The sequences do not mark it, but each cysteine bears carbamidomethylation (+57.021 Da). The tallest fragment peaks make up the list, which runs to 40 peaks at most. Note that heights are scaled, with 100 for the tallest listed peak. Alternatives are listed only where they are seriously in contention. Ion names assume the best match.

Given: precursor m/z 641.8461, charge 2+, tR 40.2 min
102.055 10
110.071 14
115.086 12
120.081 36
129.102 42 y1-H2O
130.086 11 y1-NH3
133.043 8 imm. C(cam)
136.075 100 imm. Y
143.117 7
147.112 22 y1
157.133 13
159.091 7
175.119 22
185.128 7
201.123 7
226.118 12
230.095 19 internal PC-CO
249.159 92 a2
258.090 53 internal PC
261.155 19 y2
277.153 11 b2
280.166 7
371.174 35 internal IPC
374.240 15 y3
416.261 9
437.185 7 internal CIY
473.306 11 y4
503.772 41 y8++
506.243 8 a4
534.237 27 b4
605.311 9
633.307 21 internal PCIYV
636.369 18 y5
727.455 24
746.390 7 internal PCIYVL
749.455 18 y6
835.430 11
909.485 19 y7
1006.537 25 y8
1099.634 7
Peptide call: YIPCIYVLNK - near certain
Molecular formula: C61H95N13O15S
Matched intensity: 75%
Protein: Developmentally-regulated GTP-binding protein 1 (DRG1, Q9Y295)
Protein positions: 240-249
Species: Homo sapiens
Neutral mass: 1281.678 Da
Order not shown by the fragments: Y1-I2

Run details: The sample originates from Homo sapiens. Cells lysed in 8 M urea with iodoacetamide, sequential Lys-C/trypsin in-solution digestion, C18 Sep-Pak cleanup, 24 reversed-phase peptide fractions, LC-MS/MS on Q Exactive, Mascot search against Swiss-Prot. Sample details: run type: fraction series; strain: HCCLM3; material: cells; health: hepatocellular carcinoma; method: Q Exactive, data-dependent LC-MS/MS. Fragmented using HCD.